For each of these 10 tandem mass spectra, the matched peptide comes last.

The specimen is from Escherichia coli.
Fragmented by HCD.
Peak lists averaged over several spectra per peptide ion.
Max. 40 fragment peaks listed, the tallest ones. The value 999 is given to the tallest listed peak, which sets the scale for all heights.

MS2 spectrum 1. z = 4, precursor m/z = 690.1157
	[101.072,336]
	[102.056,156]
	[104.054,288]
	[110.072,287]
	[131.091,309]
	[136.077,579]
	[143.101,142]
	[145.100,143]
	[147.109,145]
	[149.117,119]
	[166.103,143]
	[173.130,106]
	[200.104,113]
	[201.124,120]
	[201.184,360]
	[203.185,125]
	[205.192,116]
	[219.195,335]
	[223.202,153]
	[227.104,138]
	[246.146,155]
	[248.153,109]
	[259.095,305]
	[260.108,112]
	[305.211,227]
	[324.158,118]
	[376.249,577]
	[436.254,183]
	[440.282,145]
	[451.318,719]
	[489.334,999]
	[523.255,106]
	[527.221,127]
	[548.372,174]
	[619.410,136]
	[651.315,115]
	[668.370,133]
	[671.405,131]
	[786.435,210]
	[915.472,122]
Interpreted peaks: 451.32 is y1 | 671.41 is y3 | 786.44 is y4 | 915.47 is y5 | 376.25 is b1 | 489.33 is b2 | 324.16 is internal-PPE | 523.26 is internal-PPEAQ | 651.32 is internal-PPEAQQ | 101.07 is imm. Q | 102.06 is imm. E | 104.05 is imm. M | 136.08 is imm. Y | 305.21 is tag ion
Suggested sequence: (itraq8)-ALPPEAQQMMQLSIEN(deam)GYK(itraq8) [90%]
Explained intensity: 51%

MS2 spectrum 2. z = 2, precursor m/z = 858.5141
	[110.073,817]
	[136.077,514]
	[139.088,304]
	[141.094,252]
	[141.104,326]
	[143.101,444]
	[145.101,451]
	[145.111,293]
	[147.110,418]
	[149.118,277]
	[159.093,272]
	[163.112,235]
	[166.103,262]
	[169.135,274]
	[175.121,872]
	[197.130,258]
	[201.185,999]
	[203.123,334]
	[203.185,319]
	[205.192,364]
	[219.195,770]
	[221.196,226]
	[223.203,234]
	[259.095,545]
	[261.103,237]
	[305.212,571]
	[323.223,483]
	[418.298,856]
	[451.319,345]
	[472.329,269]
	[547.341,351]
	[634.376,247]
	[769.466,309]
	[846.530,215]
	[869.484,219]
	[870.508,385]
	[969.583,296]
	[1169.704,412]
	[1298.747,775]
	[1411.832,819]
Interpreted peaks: 175.12 is y1 | 472.33 is y4 | 769.47 is y7 | 870.51 is y8 | 969.58 is y9 | 1169.70 is y11 | 1298.75 is y12 | 418.30 is b1 | 547.34 is b2 | 634.38 is b3 | 846.53 is b5 | 305.21 is tag ion
Suggested sequence: (itraq8)-IESLVTPAELALR [99%]
Explained intensity: 33%

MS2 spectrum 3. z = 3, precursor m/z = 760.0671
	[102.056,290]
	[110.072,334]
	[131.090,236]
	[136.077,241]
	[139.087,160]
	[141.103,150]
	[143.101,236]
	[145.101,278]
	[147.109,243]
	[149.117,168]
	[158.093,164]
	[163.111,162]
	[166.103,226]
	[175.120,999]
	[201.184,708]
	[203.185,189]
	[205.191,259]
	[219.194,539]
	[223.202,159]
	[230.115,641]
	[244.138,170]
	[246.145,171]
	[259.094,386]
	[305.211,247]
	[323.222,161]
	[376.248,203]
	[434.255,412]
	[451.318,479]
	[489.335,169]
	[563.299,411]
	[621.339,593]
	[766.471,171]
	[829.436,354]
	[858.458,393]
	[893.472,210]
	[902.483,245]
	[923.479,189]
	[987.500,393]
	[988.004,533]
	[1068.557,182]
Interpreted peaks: 175.12 is y1 | 621.34 is y5 | 858.46 is y14^2+ | 434.26 is b1 | 563.30 is b2 | 902.48 is b5 | 829.44 is b11^2+ | 158.09 is y1-NH3 | 102.06 is imm. E | 305.21 is tag ion
Suggested sequence: (itraq8)-EEPLEILREEDFVAER [90%]
Explained intensity: 33%

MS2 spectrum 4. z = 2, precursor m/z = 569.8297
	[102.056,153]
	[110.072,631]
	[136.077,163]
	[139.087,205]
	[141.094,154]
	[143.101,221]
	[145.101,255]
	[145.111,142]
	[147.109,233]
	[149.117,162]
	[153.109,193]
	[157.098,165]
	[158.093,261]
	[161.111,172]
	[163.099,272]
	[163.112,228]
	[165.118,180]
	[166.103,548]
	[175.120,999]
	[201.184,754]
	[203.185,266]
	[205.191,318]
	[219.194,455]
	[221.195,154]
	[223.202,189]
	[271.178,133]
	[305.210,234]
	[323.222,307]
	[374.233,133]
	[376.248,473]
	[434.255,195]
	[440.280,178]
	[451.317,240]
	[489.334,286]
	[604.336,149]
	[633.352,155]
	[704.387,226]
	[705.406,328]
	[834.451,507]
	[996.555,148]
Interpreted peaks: 175.12 is y1 | 705.41 is y7 | 434.26 is b1 | 633.35 is b4 | 704.39 is b5 | 158.09 is y1-NH3 | 271.18 is y2-NH3 | 102.06 is imm. E | 305.21 is tag ion
Suggested sequence: (itraq8)-EGAAAFLR [99%]
Explained intensity: 24%

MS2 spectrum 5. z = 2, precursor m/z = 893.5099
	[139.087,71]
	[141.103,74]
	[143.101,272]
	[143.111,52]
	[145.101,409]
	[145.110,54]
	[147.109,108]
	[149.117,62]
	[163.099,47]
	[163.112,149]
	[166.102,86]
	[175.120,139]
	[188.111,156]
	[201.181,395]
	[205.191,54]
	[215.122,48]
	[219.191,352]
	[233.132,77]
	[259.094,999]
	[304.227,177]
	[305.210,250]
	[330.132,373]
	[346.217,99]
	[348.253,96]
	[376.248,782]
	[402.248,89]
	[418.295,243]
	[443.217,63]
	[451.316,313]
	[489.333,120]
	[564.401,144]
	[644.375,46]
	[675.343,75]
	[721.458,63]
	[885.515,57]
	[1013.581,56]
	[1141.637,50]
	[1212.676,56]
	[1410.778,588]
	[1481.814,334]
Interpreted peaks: 175.12 is y1 | 402.25 is y3 | 644.38 is y5 | 885.52 is y7 | 1013.58 is y8 | 1141.64 is y9 | 1212.68 is y10 | 1410.78 is y12 | 376.25 is b1 | 348.25 is a1 | 305.21 is tag ion
Suggested sequence: (itraq8)-APTAQQQLLEQVR [99%]
Explained intensity: 29%

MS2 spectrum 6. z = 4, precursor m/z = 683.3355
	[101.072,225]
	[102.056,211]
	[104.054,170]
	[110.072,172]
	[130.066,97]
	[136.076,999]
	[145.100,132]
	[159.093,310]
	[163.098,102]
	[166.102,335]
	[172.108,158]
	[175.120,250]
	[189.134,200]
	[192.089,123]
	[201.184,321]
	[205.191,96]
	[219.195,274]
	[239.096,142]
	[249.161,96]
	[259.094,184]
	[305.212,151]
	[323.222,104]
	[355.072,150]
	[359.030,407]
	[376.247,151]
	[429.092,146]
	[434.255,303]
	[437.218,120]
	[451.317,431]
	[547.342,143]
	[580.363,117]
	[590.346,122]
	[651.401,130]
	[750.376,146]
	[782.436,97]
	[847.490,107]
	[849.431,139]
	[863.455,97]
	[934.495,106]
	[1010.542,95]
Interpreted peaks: 175.12 is y1 | 437.22 is y3 | 849.43 is y7 | 434.26 is b1 | 547.34 is b2 | 847.49 is b5 | 1010.54 is b6 | 101.07 is imm. Q | 102.06 is imm. E | 136.08 is imm. Y | 305.21 is tag ion
Suggested sequence: (itraq8)-EIQTAYLESYSEYGQNIFDR [90%]
Explained intensity: 35%

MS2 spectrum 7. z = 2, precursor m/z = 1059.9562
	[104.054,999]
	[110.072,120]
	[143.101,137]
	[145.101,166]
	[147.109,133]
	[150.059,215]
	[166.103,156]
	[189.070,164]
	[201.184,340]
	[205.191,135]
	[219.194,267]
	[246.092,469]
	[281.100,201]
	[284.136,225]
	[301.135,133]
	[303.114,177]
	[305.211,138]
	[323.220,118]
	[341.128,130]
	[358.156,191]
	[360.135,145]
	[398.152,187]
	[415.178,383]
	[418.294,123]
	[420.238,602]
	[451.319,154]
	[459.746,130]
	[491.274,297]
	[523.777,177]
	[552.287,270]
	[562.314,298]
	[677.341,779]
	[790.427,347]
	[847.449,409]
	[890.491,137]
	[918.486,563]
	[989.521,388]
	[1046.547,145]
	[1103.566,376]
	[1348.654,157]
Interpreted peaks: 150.06 is y1 | 281.10 is y2 | 420.24 is b1 | 491.27 is b2 | 562.31 is b3 | 677.34 is b4 | 790.43 is b5 | 847.45 is b6 | 918.49 is b7 | 989.52 is b8 | 1046.55 is b9 | 1103.57 is b10 | 1348.65 is b13 | 890.49 is a7 | 189.07 is internal-GM | 246.09 is internal-GGM | 303.11 is internal-GGMG | 104.05 is imm. M | 305.21 is tag ion
Suggested sequence: (itraq8)-DAADLGAAGGMGGMGGMGGMM [99%]
Explained intensity: 64%

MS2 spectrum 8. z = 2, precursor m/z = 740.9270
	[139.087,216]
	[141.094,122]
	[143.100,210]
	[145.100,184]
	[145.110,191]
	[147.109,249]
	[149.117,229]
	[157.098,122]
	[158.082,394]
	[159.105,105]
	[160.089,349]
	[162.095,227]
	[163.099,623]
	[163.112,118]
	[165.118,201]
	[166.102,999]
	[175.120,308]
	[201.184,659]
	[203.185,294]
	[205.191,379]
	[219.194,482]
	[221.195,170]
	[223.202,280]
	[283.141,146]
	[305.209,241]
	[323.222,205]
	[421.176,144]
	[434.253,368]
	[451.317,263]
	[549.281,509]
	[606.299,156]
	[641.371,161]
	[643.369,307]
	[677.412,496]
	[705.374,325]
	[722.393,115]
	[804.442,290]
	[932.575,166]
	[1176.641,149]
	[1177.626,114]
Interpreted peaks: 451.32 is y1 | 677.41 is y3 | 932.58 is y6 | 434.25 is b1 | 549.28 is b2 | 606.30 is b3 | 705.37 is b4 | 804.44 is b5 | 305.21 is tag ion
Suggested sequence: (itraq8)-EN(deam)GVVPEK(itraq8) [99%]
Explained intensity: 25%

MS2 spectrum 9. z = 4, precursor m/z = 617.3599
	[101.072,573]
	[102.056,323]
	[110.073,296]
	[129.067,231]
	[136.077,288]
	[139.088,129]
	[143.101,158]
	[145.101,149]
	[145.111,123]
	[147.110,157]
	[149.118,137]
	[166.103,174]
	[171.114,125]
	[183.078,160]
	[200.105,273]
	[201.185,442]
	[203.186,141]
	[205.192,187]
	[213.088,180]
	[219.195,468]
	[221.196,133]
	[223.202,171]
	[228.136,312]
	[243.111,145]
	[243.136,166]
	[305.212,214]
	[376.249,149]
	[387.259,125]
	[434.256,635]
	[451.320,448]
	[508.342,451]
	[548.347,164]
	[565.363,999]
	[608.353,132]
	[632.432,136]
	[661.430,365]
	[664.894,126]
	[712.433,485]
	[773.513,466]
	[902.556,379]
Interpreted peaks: 451.32 is y1 | 508.34 is y2 | 565.36 is y3 | 712.43 is y4 | 434.26 is b1 | 773.51 is b4 | 902.56 is b5 | 632.43 is a3 | 228.14 is internal-GLG | 101.07 is imm. Q | 102.06 is imm. E | 305.21 is tag ion
Suggested sequence: (itraq8)-ELLIEAQNLGLGAQFGGK(itraq8) [90%]
Explained intensity: 50%

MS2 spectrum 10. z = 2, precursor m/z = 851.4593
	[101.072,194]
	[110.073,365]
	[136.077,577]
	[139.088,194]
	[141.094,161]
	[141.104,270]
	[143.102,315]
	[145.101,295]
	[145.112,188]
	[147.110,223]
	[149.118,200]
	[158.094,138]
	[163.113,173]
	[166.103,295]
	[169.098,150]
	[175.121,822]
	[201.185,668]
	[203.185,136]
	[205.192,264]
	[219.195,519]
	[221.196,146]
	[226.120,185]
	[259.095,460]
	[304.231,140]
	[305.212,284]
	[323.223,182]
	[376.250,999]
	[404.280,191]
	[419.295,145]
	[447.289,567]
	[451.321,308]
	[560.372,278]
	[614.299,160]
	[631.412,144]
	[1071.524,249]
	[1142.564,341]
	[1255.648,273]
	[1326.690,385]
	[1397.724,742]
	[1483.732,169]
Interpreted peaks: 175.12 is y1 | 614.30 is y4 | 1071.52 is y9 | 1142.56 is y10 | 1255.65 is y11 | 1326.69 is y12 | 376.25 is b1 | 447.29 is b2 | 560.37 is b3 | 631.41 is b4 | 158.09 is y1-NH3 | 419.30 is a2 | 136.08 is imm. Y | 305.21 is tag ion
Suggested sequence: (itraq8)-AALASALGEYFER [99%]
Explained intensity: 43%